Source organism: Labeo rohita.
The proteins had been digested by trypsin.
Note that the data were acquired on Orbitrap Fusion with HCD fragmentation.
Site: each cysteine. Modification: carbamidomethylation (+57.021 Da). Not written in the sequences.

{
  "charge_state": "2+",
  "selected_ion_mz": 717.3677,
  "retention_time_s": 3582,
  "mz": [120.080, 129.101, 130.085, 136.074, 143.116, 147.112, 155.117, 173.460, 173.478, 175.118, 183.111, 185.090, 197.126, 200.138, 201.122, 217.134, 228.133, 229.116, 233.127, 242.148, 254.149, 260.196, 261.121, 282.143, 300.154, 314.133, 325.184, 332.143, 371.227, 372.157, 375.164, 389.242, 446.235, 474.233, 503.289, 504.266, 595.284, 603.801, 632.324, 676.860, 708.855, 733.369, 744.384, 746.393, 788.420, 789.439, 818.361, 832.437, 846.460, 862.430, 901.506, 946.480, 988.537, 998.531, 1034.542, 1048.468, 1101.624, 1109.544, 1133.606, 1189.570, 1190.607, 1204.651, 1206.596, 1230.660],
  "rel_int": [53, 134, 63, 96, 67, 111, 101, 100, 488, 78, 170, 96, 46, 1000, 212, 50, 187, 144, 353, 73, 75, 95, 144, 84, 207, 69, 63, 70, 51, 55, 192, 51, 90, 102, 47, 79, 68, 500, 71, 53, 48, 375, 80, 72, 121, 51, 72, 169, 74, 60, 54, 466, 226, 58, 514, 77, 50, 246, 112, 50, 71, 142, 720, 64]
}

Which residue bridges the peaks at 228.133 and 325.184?
They sit 97.051 apart, and that matches proline (P) (residue mass 97.053).

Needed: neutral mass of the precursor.
Using (m/z − 1.00728) × 2, the mass is 1432.721 Da.

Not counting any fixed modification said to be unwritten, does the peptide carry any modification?
No modifications to list.

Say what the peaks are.
147.112 → y1
260.196 → y2
389.242 → y3
504.266 → y4
632.324 → y5
733.369 → y6
832.437 → y7
946.480 → y8
1109.544 → y9
1206.596 → y10
603.801 → y10²⁺
228.133 → b2
325.184 → b3
129.101 → y1-H2O
130.085 → y1-NH3
371.227 → y3-H2O
1189.570 → y10-NH3
595.284 → y10-NH3²⁺
200.138 → a2
708.855 → precursor-NH3²⁺
183.111 → internal-VT-H2O
201.122 → internal-VT
233.127 → internal-PY-CO
261.121 → internal-PY
375.164 → internal-PYN
474.233 → internal-PYNV
136.074 → imm(Y)

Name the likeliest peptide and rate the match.
NLPYNVTQDELK, probability 0.99
Likely co-fragmented peptide: EVAVSTETLQISR/2 at m/z 716.89, with y1 175.118, b2 229.116, b3 300.154, y4 503.289, y7 846.460, y9 1034.542, y10 1133.606, y11 1204.651